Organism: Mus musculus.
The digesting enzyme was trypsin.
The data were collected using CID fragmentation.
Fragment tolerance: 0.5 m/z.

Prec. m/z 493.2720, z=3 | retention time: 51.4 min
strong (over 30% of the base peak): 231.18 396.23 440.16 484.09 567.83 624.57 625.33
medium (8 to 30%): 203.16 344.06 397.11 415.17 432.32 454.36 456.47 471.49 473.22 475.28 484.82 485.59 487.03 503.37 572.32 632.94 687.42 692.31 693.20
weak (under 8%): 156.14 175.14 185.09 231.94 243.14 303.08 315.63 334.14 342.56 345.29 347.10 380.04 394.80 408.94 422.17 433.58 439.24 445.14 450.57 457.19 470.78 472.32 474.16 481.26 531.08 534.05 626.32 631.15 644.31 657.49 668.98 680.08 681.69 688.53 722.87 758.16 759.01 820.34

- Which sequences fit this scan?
  TELEVDVPLHLGR
Confidence: almost certain

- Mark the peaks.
  - y1, 175.14
- y6, 692.31
- y7^2+, 396.23
- y9^2+, 503.37
- y11^2+, 624.57
- b2, 231.18
- b4, 473.22
- b5, 572.32
- b6, 687.42
- a2, 203.16
- b3 or b6^2+, 344.06
- b4 iso1, 474.16
- b6 iso1, 688.53

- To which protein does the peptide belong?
  Polyunsaturated fatty acid (12S)/(13S)-lipoxygenase, epidermal-type (Alox12e, P55249), residues 47 to 59.